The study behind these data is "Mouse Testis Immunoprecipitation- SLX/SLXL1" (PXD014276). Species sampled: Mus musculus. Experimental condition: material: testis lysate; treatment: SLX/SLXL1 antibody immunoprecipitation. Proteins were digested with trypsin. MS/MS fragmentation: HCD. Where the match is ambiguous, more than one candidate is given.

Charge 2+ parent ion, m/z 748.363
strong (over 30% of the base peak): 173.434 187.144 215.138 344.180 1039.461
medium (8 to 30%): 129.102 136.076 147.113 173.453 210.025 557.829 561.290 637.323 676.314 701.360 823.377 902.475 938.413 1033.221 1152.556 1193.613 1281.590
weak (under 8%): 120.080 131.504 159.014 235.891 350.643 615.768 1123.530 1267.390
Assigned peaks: 147.113 y1 +K, 561.290 y5, 676.314 y6 +D, 823.377 y7 +F, 938.413 y8 +D, 1039.461 y9 +T, 1152.556 y10 +I, 1281.590 y11 +E, 215.138 b2 +TI, 344.180 b3 +E, 129.102 y1-H2O, 187.144 a2, 120.080 immonium F
Plausible peptides: {"TIEITDFDADEVK": "99%"}
Chemical formula: C65H102N14O26 | Theoretical neutral mass: 1494.7090 Da | Protein match: Cancer-associated gene 1 protein homolog (Cage1, Q5IR70) | Position in protein: 702-714 | Protein's organism: Mus musculus | Precursor neutral mass: 1494.711 Da | Residues whose order the peaks leave open: T1-I2, A9-V12